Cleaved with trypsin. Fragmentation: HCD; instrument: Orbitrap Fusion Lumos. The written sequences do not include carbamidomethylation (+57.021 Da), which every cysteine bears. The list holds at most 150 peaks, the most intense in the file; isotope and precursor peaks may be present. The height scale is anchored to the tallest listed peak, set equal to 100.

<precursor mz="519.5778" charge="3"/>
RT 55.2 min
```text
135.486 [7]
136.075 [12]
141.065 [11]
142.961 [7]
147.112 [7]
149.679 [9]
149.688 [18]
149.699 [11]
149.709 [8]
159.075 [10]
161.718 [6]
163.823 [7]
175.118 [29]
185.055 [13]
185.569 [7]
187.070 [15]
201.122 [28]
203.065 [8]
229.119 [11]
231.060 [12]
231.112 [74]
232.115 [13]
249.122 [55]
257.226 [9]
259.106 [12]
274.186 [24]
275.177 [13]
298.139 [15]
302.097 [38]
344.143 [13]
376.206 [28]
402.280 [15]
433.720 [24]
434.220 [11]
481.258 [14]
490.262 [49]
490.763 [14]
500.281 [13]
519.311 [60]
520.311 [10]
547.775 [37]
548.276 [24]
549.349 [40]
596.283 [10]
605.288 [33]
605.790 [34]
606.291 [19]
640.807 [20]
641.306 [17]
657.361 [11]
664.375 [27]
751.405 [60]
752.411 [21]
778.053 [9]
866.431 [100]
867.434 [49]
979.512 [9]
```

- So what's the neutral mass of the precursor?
  1555.712 Da, calculated as (m/z − 1.00728) × 3.

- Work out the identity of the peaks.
  y1	175.118
y2	274.186
y3	402.280
y4	549.349
y4²⁺	275.177
y5	664.375
y6	751.405
y6²⁺	376.206
y7	866.431
y7²⁺	433.720
y8	979.512
y8²⁺	490.262
y9²⁺	547.775
y10²⁺	605.288
y11²⁺	640.807
y8-H2O²⁺	481.258
y10-H2O²⁺	596.283
b2-H2O	259.106
a2	249.122
internal AD-CO	159.075
internal DS-H2O	185.055
internal AD	187.070
internal N[Deamidated]L-CO	201.122
internal DS	203.065
internal N[Deamidated]L	229.119
internal DN[Deamidated]	231.060
internal ADN[Deamidated]	302.097
internal DN[Deamidated]L	344.143
y7²⁺+i	434.220
y8²⁺+i	490.763
y9²⁺+i	548.276
y10²⁺+i	605.790
y10²⁺+2i	606.291
y11²⁺+i	641.306
y6+i	752.411
y7+i	867.434

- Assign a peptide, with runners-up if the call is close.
  EFADN[Deamidated]LDSDFKVR (near certain, 99%)

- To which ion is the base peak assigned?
  mz=866.431; ion=y7; description=the last 7 residues (DSDFKVR), charge 1+